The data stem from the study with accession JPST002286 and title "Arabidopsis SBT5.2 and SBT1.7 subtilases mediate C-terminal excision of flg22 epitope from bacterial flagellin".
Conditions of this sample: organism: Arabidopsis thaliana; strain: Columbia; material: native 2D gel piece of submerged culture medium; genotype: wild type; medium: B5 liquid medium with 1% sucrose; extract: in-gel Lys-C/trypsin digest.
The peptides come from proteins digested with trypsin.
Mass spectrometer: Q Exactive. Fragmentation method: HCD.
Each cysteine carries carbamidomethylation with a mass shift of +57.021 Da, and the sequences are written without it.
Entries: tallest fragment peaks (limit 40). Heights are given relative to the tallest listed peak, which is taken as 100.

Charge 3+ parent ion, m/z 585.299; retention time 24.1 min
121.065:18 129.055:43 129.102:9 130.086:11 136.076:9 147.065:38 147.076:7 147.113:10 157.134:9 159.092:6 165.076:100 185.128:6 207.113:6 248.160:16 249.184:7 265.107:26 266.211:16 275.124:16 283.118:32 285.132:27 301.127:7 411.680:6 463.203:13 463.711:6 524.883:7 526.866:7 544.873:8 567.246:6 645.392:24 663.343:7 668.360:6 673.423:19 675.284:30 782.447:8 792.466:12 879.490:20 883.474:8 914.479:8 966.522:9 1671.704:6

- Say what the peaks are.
  147.113 (y1 +K); 248.160 (y2 +T); 645.392 (y6); 792.466 (y7 +F); 879.490 (y8 +S); 966.522 (y9 +S); 275.124 (b2 +HH); 463.203 (b4 +ST); 675.284 (b6 +PD); 129.102 (y1-H2O); 130.086 (y1-NH3)

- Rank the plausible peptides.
  HHSTPDLSSFANVLTK
Certainty: 0.99

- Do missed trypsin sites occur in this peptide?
  Count: 0.

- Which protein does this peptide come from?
  Uncharacterized GPI-anchored protein At5g19240 (At5g19240, Q84VZ5, Arabidopsis thaliana), residues 117 to 132 (not unique: other genes encoding it, 2).

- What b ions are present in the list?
  b2, b4 and b6.

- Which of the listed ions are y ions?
  y1, y2, y6, y7, y8 and y9.